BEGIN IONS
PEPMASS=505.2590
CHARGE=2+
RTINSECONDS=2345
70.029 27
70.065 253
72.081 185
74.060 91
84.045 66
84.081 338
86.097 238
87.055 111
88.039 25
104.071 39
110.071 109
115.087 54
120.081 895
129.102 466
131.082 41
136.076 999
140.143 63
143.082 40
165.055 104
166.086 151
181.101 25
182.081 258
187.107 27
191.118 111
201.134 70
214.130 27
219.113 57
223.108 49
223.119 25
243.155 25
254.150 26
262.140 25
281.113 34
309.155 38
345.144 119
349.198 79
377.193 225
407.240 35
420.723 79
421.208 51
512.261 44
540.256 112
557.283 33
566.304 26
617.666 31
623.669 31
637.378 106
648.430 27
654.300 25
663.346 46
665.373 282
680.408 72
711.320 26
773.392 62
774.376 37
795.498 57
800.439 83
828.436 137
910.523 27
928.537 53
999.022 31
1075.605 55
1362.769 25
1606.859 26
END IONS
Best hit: FAQNKPTGF
Estimated confidence: 0.99
PTMs: none
Elemental formula: C47H68N12O13
Monoisotopic mass: 1008.5029 Da
Precursor error: +0.6 ppm
Matched intensity: 32%
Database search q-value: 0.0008
Protein: Nuclear pore complex protein Nup98-Nup96 (NUP98, P52948)
Taxon: Homo sapiens
Order not shown by the fragments: F1-A2, N4-K5, P6-T7
Fragment matches: y1 +F 166.086, y2 +G 223.108, y4 +PT 421.208, y6 +NK 663.346, b2 +FA 219.113, y7-H2O 773.392, y7-NH3 774.376, a2 191.118, immonium P 70.065, immonium T 74.060, immonium Q-NH3 84.045, immonium K-NH3 84.081, immonium N 87.055, immonium F 120.081
Probably co-isolated: RGYYNGTKFHRIIKDF (4+, m/z 504.52): b2 214.130, y2 281.113, b3 377.193, b4 540.256, b5 654.300, b6 711.320, y7 928.537, y8 1075.605, b13 1606.859

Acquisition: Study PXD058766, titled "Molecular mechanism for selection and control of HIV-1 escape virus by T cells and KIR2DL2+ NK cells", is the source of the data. Species in the dataset: Homo sapiens and Human immunodeficiency virus 1. The sample: strain: CD4.221-C*12:02; material: B lymphoblastoid cells; treatment: HIV-1 NL4-3 PolV472A infection; genotype: virus Pol V472A mutant; time: 3 days post infection; extract: HLA class I peptides (W6/32 immunoprecipitation); fraction: odd fraction pool. Digestion enzyme: none used. Note that the instrument was Q Exactive HF.